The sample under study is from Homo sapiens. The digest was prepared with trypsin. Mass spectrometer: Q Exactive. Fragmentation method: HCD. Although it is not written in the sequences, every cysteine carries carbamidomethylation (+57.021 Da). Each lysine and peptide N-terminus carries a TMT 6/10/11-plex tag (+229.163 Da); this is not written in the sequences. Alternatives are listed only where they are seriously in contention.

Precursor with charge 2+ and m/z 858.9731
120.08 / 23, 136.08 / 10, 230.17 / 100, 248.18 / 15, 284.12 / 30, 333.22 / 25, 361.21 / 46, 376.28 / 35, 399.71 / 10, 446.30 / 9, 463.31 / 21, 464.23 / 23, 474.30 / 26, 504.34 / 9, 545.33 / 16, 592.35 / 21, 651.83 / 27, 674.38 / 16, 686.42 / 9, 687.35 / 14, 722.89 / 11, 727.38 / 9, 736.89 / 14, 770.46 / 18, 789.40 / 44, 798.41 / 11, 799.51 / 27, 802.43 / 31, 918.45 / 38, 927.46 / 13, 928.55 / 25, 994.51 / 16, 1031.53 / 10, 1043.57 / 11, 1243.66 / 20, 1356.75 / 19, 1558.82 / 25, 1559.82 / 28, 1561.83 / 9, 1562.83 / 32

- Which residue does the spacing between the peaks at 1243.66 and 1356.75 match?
  They sit 113.09 apart, and that matches leucine or isoleucine (L/I) (residue mass 113.08).

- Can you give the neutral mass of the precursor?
  1715.932 Da [(m/z − 1.00728) × 2].

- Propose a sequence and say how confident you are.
  - MLAEDELRDAVLL | 99%

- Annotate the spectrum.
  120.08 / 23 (none), 136.08 / 10 (none), 230.17 / 100 (intact tag), 248.18 / 15 (none), 284.12 / 30 (none), 333.22 / 25 (a1), 361.21 / 46 (b1), 376.28 / 35 (none), 399.71 / 10 (none), 446.30 / 9 (a2), 463.31 / 21 (none), 464.23 / 23 (none), 474.30 / 26 (b2), 504.34 / 9 (none), 545.33 / 16 (b3), 592.35 / 21 (none), 651.83 / 27 (b9^2+), 674.38 / 16 (b4), 686.42 / 9 (y6), 687.35 / 14 (b10^2+), 722.89 / 11 (none), 727.38 / 9 (none), 736.89 / 14 (b11^2+), 770.46 / 18 (none), 789.40 / 44 (b5), 798.41 / 11 (none), 799.51 / 27 (y7), 802.43 / 31 (none), 918.45 / 38 (b6), 927.46 / 13 (none), 928.55 / 25 (y8), 994.51 / 16 (none), 1031.53 / 10 (b7), 1043.57 / 11 (y9), 1243.66 / 20 (y11), 1356.75 / 19 (y12), 1558.82 / 25 (none), 1559.82 / 28 (none), 1561.83 / 9 (none), 1562.83 / 32 (none)

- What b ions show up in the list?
  b1, b2, b3, b4, b5, b6, b7, b9, b10 and b11.

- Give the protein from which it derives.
  ADP-ribosylation factor 1 (ARF1, P84077), residues 110 to 122; number of other genes with the same peptide: 1.

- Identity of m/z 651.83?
  The peak at m/z 651.83 is b9^2+: the first 9 residues (MLAEDELRD), charge 2+.